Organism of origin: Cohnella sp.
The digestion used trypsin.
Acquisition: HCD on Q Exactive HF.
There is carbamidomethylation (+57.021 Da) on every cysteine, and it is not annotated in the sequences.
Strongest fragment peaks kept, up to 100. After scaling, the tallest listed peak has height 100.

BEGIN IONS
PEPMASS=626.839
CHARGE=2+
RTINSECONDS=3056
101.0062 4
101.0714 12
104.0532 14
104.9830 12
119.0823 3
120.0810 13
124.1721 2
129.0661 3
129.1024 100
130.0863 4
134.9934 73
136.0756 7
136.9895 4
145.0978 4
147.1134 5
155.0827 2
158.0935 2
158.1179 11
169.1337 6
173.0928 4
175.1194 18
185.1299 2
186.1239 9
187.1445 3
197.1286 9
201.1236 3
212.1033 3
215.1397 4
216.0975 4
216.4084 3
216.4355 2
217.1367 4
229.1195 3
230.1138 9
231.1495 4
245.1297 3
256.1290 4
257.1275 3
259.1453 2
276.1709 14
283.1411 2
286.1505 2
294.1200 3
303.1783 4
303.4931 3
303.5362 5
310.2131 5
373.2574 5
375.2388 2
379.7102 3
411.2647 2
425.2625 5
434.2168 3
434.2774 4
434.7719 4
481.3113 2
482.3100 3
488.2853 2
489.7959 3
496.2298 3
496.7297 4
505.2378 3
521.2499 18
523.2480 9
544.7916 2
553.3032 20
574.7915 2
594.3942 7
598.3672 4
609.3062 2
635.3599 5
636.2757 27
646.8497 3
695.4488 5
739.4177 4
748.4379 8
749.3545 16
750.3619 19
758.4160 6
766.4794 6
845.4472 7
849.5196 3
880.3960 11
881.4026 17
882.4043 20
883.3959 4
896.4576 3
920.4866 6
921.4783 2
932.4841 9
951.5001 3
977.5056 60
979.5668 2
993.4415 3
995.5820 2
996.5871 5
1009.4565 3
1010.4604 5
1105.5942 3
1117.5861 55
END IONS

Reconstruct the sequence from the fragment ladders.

The neutral mass of the precursor (m/z 626.839, 2+) is 1251.663 Da.

y fragments, read from the C-terminus, starting with one water and one proton (19.018):
y1 175.1194: +156.1016 = R
y3 373.2574: +198.1380 = possibly V + V
y4 488.2853: +115.0279 = D
y5 635.3599: +147.0746 = F
y6 748.4379: +113.0780 = L/I
y8 920.4866: +172.0487 = possibly D + G
y9 977.5056: +57.0190 = G
y10 1105.5942: +128.0886 = K
Spacing between the final y ion and MH+: 147.08 = F

The b series is read from the N-terminus and starts from a proton (1.007):
b2 276.1709: +275.1636 = possibly F + K
b? 505.2378: +229.0669 = possibly D + N

The steps fix FKG(172.0487 Da)LFD(198.1380 Da)R, where a mass stands for residues that they leave open. Any L could be I.

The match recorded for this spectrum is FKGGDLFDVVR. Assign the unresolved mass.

172.0487 Da is GD, whose residues add up to 172.048.
198.1380 Da is VV, whose residues add up to 198.137.
Total: 1251.661 Da calculated, 1251.663 Da from the precursor.

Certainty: 99%
Identified fragments:
mz,ion
175.1194,y1
373.2574,y3
488.2853,y4
635.3599,y5
748.4379,y6
920.4866,y8
977.5056,y9
1105.5942,y10
553.3032,y10^2
276.1709,b2
505.2378,b5
158.0935,y1-NH3
845.4472,y7-H2O
544.7916,y10-NH3^2
259.1453,b2-NH3
120.0810,F immonium
Probably co-isolated: VGKPVITATQMLDSMQR/3 at m/z 625.67, with y2 303.1783, y3 434.2168, b5 481.3113, y4 521.2499, y5 636.2757, b7 695.4488, b8 766.4794